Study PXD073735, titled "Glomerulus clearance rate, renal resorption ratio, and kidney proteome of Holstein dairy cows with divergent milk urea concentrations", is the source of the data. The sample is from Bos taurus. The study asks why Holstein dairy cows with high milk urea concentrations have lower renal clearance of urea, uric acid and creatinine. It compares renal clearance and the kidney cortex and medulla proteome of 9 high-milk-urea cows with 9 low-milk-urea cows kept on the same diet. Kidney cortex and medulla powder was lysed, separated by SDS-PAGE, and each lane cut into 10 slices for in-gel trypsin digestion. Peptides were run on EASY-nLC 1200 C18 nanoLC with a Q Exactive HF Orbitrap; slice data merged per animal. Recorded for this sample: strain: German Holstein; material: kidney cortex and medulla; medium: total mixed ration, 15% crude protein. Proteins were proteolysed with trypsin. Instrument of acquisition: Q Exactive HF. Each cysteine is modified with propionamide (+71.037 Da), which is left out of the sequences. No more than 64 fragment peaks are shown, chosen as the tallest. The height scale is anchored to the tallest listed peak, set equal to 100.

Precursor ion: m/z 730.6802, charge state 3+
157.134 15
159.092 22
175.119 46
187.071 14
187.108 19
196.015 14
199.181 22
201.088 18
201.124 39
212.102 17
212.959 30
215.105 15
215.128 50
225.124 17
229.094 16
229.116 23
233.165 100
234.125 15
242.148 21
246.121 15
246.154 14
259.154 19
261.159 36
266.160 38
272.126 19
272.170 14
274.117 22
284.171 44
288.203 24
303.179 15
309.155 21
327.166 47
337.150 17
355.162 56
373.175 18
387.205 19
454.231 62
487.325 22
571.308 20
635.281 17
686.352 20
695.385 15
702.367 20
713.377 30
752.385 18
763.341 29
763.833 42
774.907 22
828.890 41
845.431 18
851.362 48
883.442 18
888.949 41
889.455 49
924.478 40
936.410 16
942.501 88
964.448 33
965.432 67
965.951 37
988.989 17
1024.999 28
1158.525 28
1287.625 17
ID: IFSWLQQEGHLSEEEMAR
Probability: 0.90
Elemental formula: C96H144N26O31S; Calculated monoisotopic mass: 2189.0212 Da; Cleavages seen: 8 of 17; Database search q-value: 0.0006; Source protein: Trifunctional purine biosynthetic protein adenosine-3 (GART, Q59A32); Position in protein: 712-729; Order taken from the database: I1-F2, S3-W4, L5-E8, G9-H10, S12-E13, E14-M16
Ion assignments:
| m/z | ion |
|---|---|
| 233.165 | a2 |
| 965.432 | y16^2+ |
| 851.362 | y7 |
| 175.119 | y1 |
| 763.833 | y13-17^2+ |
| 828.890 | y14^2+ |
| 261.159 | b2 |
| 964.448 | y8 |
| 763.341 | y13-18^2+ |
| 1158.525 | y10 |
| 159.092 | imm W |
| 387.205 | internal-SWL |
| 635.281 | y5 |
| 246.154 | y2 |